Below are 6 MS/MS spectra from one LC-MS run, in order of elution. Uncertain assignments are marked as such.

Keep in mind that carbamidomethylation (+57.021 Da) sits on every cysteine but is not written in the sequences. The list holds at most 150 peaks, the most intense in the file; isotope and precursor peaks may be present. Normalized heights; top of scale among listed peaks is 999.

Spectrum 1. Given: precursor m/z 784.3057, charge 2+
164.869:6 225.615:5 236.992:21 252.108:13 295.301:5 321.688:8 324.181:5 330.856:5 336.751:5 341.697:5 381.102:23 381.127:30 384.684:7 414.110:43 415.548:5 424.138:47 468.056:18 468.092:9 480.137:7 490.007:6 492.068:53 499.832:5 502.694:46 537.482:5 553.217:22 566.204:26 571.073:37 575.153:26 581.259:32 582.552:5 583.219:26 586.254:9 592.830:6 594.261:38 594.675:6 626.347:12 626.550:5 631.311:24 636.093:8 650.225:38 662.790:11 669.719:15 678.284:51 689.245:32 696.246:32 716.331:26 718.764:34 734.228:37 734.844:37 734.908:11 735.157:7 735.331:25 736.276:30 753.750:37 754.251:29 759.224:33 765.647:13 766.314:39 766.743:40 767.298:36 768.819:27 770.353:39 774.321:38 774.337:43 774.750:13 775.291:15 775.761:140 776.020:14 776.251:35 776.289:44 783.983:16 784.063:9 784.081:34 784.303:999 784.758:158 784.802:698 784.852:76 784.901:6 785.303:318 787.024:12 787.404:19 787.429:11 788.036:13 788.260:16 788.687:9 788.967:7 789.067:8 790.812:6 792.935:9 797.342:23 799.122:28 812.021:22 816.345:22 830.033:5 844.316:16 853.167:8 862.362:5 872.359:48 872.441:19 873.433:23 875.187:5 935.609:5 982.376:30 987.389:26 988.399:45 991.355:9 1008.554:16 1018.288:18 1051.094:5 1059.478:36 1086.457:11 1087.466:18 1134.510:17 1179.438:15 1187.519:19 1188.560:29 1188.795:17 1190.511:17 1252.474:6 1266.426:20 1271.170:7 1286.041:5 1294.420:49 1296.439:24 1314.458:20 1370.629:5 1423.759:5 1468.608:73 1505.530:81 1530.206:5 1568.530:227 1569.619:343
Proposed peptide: no reliable match
Neutral mass: 1566.597 Da

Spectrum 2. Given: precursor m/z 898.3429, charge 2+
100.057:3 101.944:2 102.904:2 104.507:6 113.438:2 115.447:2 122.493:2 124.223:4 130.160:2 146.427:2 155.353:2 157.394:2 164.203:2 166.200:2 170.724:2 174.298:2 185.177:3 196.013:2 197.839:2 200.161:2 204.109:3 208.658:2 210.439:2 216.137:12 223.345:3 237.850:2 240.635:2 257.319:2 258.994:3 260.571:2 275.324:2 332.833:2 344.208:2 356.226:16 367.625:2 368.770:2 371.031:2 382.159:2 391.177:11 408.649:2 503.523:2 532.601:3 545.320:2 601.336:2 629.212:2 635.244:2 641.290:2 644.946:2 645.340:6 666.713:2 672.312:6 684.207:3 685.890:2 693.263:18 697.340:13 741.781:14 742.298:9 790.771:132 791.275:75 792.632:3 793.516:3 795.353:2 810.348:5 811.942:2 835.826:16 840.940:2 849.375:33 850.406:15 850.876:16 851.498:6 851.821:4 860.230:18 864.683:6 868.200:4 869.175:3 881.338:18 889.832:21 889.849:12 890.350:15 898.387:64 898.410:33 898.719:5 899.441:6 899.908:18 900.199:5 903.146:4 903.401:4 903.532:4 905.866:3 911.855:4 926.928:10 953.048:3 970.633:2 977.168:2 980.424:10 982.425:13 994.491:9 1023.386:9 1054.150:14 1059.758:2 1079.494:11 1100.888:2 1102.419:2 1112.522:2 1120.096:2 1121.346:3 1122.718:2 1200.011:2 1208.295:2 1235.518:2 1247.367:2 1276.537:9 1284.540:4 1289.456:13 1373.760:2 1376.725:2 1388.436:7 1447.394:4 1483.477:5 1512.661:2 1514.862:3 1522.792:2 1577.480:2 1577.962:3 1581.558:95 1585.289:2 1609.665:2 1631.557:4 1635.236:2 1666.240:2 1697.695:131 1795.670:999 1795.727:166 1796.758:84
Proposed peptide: SKPPPTY[+79.9663]ES[+79.9663]EEEDK
Probability: 75%
Alternative assignments: SKPPPT[+79.9663]YES[+79.9663]EEEDK, 10%; SKPPPT[+79.9663]Y[+79.9663]ESEEEDK, 5%
Same sequence; the site is what is uncertain.
Protein's organism: Homo sapiens | Neutral mass: 1794.671 Da
Peak annotations for the first candidate: y3 = 391.177 | y11 = 1483.477 | y12 2+ = 790.771 | b2 = 216.137 | b8 = 980.424 | y11-H3PO4 2+ = 693.263 | y12-H3PO4 2+ = 741.781 | b13-H2O = 1631.557 | parent-NH3 2+ = 889.832 | parent = 1795.670 | y12 2+ isotope = 791.275

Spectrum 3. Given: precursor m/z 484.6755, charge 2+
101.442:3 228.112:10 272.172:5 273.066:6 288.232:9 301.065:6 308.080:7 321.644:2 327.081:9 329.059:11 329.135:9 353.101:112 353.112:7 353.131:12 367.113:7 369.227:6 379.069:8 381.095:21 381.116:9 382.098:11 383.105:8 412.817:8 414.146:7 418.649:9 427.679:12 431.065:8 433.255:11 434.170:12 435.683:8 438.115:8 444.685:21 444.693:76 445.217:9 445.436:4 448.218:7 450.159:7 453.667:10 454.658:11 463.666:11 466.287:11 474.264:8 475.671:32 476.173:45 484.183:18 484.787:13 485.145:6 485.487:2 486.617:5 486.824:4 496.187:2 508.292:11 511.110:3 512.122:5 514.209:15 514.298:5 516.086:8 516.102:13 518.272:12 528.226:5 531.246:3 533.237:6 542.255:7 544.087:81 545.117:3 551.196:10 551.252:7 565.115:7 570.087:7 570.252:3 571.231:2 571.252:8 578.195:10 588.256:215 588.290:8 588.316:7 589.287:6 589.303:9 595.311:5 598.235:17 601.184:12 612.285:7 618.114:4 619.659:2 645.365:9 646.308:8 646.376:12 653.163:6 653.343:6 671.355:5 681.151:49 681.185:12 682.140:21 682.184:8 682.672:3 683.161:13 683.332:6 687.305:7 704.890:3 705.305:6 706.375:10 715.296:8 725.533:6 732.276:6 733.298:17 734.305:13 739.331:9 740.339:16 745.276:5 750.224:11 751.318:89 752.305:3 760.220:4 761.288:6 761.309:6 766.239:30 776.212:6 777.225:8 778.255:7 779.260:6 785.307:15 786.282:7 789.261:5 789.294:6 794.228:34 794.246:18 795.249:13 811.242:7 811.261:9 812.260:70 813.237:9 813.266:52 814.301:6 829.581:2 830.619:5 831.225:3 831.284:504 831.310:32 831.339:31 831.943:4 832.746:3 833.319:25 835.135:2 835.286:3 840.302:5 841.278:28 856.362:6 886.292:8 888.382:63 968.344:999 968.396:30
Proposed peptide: none found
Neutral mass: 967.336 Da

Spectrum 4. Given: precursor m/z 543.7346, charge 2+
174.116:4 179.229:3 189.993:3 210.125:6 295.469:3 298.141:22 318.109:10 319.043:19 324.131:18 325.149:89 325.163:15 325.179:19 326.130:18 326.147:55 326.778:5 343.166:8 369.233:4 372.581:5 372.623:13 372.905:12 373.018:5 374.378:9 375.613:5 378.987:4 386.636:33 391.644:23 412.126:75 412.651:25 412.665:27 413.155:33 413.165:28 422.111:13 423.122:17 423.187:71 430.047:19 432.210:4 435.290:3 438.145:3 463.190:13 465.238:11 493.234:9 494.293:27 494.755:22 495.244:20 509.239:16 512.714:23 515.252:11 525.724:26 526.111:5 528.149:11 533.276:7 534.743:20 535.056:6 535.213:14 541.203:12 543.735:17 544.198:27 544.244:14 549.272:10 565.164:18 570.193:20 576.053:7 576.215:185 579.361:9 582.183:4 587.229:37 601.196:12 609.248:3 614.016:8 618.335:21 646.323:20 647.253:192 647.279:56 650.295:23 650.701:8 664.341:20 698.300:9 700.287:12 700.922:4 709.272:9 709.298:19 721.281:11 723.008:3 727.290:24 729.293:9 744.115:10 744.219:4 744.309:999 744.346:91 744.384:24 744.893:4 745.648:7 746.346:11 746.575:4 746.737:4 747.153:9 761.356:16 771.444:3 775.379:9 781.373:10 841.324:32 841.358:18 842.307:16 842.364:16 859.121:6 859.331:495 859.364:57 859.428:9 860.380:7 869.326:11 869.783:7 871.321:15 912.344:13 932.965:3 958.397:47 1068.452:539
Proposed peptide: QVDPAY[+79.9663]TGR
Probability: 98%
Modifications: phosphorylation on Y6 | Mass error: +0.3 ppm | Bond coverage: 6 of 8 | Protein's organism: Homo sapiens | Neutral mass: 1085.455 Da
Peak annotations: y4 = 576.215 | y5 = 647.253 | y5 2+ = 324.131 | y6 = 744.309 | y7 = 859.331 | y8 = 958.397 | b3 = 343.166 | b8 = 912.344 | y6-NH3 = 727.290 | y7-H2O = 841.324 | y7-NH3 = 842.307 | b2-H2O = 210.125 | b3-H2O = 325.149 | b3-NH3 = 326.130 | b4-NH3 = 423.187 | b5-H2O = 493.234 | parent-NH3 2+ = 535.213 | parent 2+ = 543.735 | internal-PAY[+79.9663] = 412.126 | internal-PAY[+79.9663]TG = 570.193

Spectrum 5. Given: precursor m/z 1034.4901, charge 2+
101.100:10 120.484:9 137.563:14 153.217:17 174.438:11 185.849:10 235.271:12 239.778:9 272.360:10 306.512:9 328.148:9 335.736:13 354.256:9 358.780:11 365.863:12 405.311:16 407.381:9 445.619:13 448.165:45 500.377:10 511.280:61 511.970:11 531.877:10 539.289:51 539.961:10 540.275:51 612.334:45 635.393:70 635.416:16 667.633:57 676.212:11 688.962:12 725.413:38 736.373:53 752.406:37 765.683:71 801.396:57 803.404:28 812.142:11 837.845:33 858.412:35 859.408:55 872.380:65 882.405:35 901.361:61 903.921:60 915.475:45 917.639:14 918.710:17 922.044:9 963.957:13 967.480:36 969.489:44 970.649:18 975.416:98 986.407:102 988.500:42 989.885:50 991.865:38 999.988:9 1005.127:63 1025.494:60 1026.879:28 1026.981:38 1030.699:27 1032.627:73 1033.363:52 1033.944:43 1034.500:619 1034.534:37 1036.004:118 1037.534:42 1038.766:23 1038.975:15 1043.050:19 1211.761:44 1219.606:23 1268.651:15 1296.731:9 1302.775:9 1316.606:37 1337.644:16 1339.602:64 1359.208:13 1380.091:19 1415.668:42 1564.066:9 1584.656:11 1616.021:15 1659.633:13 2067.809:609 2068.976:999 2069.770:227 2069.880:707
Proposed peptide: SHLKRDTEDQEDQVDPR
Probability: 30%
Neutral mass: 2066.966 Da
Peak annotations: y7 = 858.412 | b8 = 967.480 | b11 = 1339.602 | parent-H2O 2+ = 1025.494

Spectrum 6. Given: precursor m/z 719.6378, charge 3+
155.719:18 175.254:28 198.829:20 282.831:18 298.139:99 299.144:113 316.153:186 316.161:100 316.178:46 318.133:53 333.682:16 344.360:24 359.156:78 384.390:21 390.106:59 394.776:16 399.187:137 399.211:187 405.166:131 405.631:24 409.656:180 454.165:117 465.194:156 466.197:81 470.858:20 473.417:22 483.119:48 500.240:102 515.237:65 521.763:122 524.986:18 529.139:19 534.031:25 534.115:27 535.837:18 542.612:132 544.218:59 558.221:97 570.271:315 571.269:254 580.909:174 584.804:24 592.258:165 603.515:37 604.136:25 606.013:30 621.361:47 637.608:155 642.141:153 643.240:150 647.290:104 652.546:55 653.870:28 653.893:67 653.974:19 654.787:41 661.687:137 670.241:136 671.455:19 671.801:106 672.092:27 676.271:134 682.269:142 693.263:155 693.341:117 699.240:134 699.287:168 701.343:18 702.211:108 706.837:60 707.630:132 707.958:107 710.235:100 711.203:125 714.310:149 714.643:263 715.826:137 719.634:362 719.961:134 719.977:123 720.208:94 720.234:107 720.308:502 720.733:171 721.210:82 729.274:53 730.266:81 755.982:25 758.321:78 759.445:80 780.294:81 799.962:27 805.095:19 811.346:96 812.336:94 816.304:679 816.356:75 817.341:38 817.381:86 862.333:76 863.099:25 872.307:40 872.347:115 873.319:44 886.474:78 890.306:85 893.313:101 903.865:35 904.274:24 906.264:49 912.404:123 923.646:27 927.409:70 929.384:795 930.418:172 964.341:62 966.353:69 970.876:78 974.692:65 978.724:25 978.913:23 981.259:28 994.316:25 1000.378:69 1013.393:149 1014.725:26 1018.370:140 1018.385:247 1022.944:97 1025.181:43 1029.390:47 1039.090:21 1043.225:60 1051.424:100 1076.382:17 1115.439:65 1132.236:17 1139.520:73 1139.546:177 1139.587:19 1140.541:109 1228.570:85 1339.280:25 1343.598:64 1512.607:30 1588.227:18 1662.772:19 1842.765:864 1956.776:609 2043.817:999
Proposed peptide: LSDTTEY[+79.9663]QPILSSY[+79.9663]SHR
Probability: 85%
Alternative assignments: LSDT[+79.9663]TEYQPILSSY[+79.9663]SHR, 5%
Same sequence; the site is what is uncertain.
Modifications: phosphorylation on Y7 and phosphorylation on Y14 | Mass error: +2.4 ppm | Bond coverage: 11 of 16 | Protein's organism: Homo sapiens | Neutral mass: 2155.892 Da
Peak annotations for the first candidate: y3 = 399.211 | y5 = 729.274 | y6 = 816.304 | y7 = 929.384 | y7 2+ = 465.194 | y9 = 1139.520 | y9 2+ = 570.271 | y15 = 1956.776 | y15 2+ = 978.913 | y16 = 2043.817 | b3 = 316.153 | b6 = 647.290 | b7 = 890.306 | b8 = 1018.370 | b9 = 1115.439 | y13-NH3 2+ = 862.333 | y16-H2O 2+ = 1013.393 | b3-H2O = 298.139 | b4-H2O = 399.187 | b5-H2O = 500.240 | b7-H2O = 872.307 | b8-H2O = 1000.378 | parent 3+ = 719.634

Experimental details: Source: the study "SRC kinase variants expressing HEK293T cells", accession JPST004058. organism=Homo sapiens. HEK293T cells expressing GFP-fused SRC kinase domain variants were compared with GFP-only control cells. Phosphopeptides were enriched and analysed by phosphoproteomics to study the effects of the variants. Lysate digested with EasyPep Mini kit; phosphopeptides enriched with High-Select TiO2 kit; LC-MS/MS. The sample: strain: HEK293T; material: cell lysate; extract: TiO2 phosphopeptide enrichment. Proteins were proteolysed with trypsin.